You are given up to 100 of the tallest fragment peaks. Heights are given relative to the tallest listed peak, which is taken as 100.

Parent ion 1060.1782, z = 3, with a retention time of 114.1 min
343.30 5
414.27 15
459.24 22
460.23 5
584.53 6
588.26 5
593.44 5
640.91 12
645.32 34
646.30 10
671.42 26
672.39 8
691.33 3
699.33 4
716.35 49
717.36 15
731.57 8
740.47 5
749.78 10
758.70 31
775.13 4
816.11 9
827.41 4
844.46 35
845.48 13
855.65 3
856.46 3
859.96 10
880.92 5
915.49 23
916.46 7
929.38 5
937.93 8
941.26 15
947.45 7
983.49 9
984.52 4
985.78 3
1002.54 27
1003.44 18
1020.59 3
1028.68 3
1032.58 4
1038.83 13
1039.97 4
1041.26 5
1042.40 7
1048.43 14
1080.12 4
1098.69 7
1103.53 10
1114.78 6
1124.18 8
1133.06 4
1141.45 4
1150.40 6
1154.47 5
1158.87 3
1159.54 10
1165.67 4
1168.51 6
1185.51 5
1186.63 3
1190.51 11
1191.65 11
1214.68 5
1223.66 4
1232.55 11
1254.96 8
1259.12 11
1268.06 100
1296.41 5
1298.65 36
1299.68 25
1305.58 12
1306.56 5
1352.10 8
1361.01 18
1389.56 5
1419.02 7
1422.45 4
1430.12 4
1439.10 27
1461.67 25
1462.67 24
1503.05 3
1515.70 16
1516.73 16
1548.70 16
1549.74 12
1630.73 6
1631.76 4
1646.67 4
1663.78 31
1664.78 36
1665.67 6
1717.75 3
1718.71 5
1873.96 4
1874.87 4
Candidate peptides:
- [TMT6plex]-IAPC[Carbamidomethyl]PSQDSLYSDPLDSTSAQAGEGVQR, 0.99
Chemical formula: C130[13C]4H213N36[15N]O50S
Monoisotopic mass: 3177.5087 Da
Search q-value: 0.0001
Source protein: Docking protein 1 (DOK1, Q99704)
Stretches of unproven order: P3-C4, P5-Q7, D8-S9, G25-V26, Q27-R28
Fragment ions: 1268.06 -> b22 2+; 716.35 -> y7; 1298.65 -> b10; 1664.78 -> b13 iso1; 844.46 -> y8; 645.32 -> y6; 1663.78 -> b13; 758.70 -> y15 2+; 1439.10 -> b26 2+; 1002.54 -> y10; 671.42 -> b4; 1299.68 -> b10 iso1; 1461.67 -> b11; 1462.67 -> b11 iso1; 915.49 -> y9; 459.24 -> y4; 1003.44 -> y10 iso1; 1361.01 -> b24 2+; 1548.70 -> b12; 1515.70 -> y15; 1516.73 -> y15 iso1; 717.36 -> y7 iso1; 941.26 -> y18 2+; 414.27 -> b2; 845.48 -> y8 iso1; 1038.83 -> b17 2+; 1549.74 -> b12 iso1; 1305.58 -> y13; 1232.55 -> b21 2+; 1190.51 -> y12; 1103.53 -> y11; 646.30 -> y6 iso1; 1159.54 -> b20-H2O 2+ or b20-NH3 2+; 816.11 -> y16 2+; 983.49 -> b7; 937.93 -> b15 2+; 731.57 -> b11 2+; 1352.10 -> b24-H2O 2+ or b24-NH3 2+; 1254.96 -> y24 2+; 672.39 -> b4 iso1; 916.46 -> y9 iso1; 1630.73 -> y16; 1306.56 -> y13 iso1; 588.26 -> y5; 460.23 -> y4 iso1; 343.30 -> b1; 880.92 -> b14 2+; 1185.51 -> b9; 1080.12 -> b18-H2O 2+; 1873.96 -> b15; 1874.87 -> b15 iso1; 699.33 -> y7-NH3; 1631.76 -> y16 iso1; 1646.67 -> b13-NH3; 1717.75 -> y17; 1186.63 -> b9 iso1

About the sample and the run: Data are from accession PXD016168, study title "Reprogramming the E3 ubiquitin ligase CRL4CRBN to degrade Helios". The sample was sourced from Homo sapiens. Conditions of this sample: run type: fraction series; strain: Jurkat; material: cells; health: T-cell acute lymphoblastic leukemia cell line; time: 4 hours; tmt channels: vehicle (DMSO) x3, ALV1 1 µM, ALV2 1 µM; fraction: 3. Digest: trypsin. Fragment spectra were generated by CID and measured on Orbitrap Fusion Lumos. Fragment m/z values are accurate only to about 0.5.